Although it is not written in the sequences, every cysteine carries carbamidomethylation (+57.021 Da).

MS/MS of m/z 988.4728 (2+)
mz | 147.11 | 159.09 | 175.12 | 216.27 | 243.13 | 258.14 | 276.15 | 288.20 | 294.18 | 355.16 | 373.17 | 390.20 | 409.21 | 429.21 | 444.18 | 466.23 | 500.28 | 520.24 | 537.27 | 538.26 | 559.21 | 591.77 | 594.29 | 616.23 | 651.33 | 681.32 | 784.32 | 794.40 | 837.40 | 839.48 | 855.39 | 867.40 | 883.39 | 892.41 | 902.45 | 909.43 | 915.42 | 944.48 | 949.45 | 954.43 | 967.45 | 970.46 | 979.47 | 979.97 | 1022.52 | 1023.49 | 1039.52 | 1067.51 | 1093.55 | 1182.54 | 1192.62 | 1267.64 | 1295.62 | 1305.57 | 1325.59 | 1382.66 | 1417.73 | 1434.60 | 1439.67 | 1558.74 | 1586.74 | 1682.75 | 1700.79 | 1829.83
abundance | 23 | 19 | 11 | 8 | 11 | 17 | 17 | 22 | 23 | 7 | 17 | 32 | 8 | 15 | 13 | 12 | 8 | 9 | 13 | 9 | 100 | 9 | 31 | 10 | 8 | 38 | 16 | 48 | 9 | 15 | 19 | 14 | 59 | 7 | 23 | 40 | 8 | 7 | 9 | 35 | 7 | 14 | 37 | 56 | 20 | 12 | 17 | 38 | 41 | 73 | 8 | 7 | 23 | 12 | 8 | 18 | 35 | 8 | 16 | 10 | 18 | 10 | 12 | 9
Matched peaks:
mz,ion
147.11,y1
258.14,y2-H2O
276.15,y2
373.17,y3-NH3
390.20,y3
444.18,b4
520.24,y4-NH3
537.27,y4
559.21,b5
591.77,b12 2+
594.29,y5
616.23,b6
681.32,y6
784.32,b8
794.40,y7
855.39,a9
883.39,b9
892.41,y8-NH3
902.45,y17 2+
909.43,y8
915.42,b18 2+
954.43,b10
979.47,precursor-H2O 2+
979.97,precursor-NH3 2+
1022.52,y9
1039.52,a11
1067.51,b11
1093.55,y10
1182.54,b12
1192.62,y11
1295.62,b13
1382.66,b14
1417.73,y14
1439.67,b15
1558.74,a16
1586.74,b16
1700.79,b17
1829.83,b18
First choice: GDRDDGPAVAIDLSGFNEK
Match probability: 99%
Modifications: none; Elemental formula: C83H130N24O32; Calculated monoisotopic mass: 1974.9283 Da; Precursor mass error: +1.4 ppm; Explained intensity: 78%; Cleavages seen: 15 of 18; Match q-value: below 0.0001; Species: Mus musculus

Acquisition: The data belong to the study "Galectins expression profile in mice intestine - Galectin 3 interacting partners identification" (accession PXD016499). Sample from Mus musculus. Sample conditions: strain: C57BL/6; material: jejunum enterocytes. Protease used: trypsin. How were the ions fragmented? By HCD.